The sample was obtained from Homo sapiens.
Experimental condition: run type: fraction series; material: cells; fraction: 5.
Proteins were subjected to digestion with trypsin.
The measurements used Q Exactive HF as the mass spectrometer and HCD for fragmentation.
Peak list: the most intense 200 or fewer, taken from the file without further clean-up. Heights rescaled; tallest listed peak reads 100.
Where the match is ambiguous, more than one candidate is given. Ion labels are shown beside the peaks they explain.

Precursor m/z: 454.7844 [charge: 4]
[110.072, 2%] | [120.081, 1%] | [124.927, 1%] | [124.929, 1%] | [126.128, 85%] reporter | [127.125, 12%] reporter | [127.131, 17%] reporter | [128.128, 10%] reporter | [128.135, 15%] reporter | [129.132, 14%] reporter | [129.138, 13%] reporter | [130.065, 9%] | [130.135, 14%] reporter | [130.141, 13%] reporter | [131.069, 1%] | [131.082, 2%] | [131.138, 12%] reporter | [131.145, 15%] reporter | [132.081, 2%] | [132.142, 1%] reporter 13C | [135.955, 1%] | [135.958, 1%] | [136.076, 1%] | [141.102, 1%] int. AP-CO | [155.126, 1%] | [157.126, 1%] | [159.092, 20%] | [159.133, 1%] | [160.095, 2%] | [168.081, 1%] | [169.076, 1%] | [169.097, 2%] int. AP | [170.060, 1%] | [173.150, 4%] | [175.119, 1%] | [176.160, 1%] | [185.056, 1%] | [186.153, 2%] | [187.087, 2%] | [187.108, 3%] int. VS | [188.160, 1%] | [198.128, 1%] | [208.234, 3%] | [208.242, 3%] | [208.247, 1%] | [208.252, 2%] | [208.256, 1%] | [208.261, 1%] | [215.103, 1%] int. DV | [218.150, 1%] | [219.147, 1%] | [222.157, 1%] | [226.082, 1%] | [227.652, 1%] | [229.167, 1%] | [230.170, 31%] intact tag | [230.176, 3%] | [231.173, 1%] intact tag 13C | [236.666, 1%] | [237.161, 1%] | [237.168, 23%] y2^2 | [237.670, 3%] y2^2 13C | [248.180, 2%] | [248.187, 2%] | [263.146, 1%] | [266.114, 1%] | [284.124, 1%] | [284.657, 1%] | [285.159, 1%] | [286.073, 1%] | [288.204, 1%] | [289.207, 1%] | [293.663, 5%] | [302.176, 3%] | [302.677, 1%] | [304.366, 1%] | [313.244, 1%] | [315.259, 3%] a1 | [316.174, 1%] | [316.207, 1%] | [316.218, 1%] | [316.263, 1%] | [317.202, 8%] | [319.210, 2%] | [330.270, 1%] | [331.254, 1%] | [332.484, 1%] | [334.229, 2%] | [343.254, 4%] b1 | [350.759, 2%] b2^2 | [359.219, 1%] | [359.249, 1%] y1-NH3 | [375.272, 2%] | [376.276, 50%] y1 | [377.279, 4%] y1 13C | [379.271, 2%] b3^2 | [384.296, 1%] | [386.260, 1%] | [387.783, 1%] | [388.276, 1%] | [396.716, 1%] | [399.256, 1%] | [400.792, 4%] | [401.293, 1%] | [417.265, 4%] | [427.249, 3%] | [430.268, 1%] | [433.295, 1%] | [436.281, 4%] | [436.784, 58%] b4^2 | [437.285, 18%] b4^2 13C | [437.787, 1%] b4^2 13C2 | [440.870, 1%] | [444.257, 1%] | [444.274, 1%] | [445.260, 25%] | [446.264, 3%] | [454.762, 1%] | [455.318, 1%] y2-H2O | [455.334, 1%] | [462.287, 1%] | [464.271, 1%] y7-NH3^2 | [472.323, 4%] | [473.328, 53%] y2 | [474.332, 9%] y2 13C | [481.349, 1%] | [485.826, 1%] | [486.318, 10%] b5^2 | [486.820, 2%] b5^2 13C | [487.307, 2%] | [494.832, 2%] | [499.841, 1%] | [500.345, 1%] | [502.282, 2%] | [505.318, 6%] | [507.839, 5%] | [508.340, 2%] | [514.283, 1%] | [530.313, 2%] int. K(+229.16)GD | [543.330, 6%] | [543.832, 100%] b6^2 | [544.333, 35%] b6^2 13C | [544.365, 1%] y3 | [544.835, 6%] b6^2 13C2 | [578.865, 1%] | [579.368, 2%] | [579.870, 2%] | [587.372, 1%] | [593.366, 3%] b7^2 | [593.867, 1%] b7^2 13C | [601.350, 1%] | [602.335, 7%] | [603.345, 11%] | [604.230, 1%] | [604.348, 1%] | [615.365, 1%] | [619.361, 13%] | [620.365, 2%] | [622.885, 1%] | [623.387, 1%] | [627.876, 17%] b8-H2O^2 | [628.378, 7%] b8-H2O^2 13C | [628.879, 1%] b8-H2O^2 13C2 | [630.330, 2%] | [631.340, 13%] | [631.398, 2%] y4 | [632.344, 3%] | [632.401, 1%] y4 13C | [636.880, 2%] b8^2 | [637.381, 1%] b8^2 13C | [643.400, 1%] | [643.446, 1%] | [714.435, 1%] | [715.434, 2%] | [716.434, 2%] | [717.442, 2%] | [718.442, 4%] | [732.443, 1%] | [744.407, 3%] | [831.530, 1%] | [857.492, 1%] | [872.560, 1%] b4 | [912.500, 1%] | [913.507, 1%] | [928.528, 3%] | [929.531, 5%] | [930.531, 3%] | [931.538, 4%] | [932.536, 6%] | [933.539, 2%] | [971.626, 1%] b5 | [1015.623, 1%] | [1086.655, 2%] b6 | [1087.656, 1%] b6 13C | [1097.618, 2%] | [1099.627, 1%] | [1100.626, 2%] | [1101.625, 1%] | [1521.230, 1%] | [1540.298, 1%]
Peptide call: (+229.16)-IK(+229.16)GDVDVSAPK(+229.16), probability 0.99
Mods: a TMT 6/10/11-plex tag on the N-terminus, a TMT 6/10/11-plex tag on K2 and a TMT 6/10/11-plex tag on K11
Formula: C73[13C]12H145N16[15N]3O23
Bond coverage: 10 of 10
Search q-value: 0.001
Taxon: Homo sapiens
Neutral mass: 1815.108 Da